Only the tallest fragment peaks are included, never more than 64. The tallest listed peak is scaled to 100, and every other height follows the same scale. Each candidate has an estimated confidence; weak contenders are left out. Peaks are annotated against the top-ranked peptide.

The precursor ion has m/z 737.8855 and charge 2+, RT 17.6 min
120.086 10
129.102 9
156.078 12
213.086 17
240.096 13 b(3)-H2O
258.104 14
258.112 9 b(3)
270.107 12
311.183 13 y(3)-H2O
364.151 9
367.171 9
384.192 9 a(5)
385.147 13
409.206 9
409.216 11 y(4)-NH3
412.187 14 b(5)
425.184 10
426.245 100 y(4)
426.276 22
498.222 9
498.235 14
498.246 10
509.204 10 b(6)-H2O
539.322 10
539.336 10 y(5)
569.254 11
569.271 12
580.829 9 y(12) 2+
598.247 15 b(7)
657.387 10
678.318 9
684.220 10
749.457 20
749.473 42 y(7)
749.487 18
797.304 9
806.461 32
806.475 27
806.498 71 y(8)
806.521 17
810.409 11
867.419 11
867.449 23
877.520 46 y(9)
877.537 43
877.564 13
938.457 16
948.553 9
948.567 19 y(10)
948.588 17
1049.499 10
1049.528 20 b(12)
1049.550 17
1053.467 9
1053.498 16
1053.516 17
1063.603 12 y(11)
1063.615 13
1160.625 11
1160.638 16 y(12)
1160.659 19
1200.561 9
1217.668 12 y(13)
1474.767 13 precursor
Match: DAAGPDAAGPLLPGRP (prob. 0.99)
Modified residues: none; Theoretical neutral mass: 1473.7576 Da; Matched intensity: 43%; Bond coverage: 9 of 15; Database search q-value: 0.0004; Protein match: Carboxypeptidase D (CPD, O75976); Location: 115-130; Taxon: Homo sapiens; Precursor neutral mass: 1473.756 Da

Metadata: Taxonomy: Homo sapiens. HLA-DQ-bound peptides were purified with an HLA-DQ-specific antibody from 16 HLA-homozygous B lymphoblastoid cell lines covering 14 frequent HLA-DQ molecules. The data were used to train and evaluate a peptide presentation predictor and to test whether trans-only HLA-DQ alpha/beta variants contribute to the HLA-DQ immunopeptidome. Each cell line's eluate was fractionated by reversed-phase HPLC, and each fraction was run separately. Recorded for this sample: run type: fraction series; strain: IHW09090; material: HLA-homozygous B lymphoblastoid cells; medium: RPMI with 15% fetal bovine serum and sodium pyruvate; extract: HLA-DQ-bound peptides (SPVL3 antibody affinity eluate); fraction: RP-HPLC fraction 20. Was there a digestion step? No, the peptides were measured without protease treatment. Data acquired on TripleTOF 5600.